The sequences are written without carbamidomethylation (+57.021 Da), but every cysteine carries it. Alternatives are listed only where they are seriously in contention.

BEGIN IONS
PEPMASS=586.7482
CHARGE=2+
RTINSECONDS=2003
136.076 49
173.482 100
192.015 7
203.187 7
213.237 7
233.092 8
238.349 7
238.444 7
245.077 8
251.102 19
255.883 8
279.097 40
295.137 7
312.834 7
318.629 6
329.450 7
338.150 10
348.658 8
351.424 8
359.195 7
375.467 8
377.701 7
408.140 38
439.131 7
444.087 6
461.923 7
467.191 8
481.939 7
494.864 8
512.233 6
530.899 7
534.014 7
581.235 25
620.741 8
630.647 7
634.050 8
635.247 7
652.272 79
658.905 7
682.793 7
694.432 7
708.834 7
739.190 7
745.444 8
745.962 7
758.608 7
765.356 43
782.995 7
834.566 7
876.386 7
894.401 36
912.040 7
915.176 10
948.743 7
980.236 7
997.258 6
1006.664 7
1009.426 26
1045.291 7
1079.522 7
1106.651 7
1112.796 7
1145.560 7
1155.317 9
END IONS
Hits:
1) YDEIANEM(+31.99)R - fairly confident
Chemical formula: C47H73N13O20S | Monoisotopic mass: 1171.4816 Da | Precursor neutral mass: 1171.482 Da | Residues whose order the peaks leave open: M8-R9
Peak labels:
338.150  y2
467.191  y3
581.235  y4
652.272  y5
765.356  y6
894.401  y7
1009.426  y8
279.097  b2
408.140  b3
635.247  y5-NH3
876.386  y7-H2O
251.102  a2
245.077  int DE
136.076  imm Y

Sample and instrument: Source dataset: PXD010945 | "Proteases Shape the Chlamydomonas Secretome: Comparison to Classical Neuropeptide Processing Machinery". The sample was sourced from Chlamydomonas reinhardtii. Sample conditions: material: soluble secretome of mating gametes; extract: SDS-PAGE gel slice, tryptic digest. Proteins were digested with trypsin. The instrument was Orbitrap Fusion, and the fragmentation method was HCD.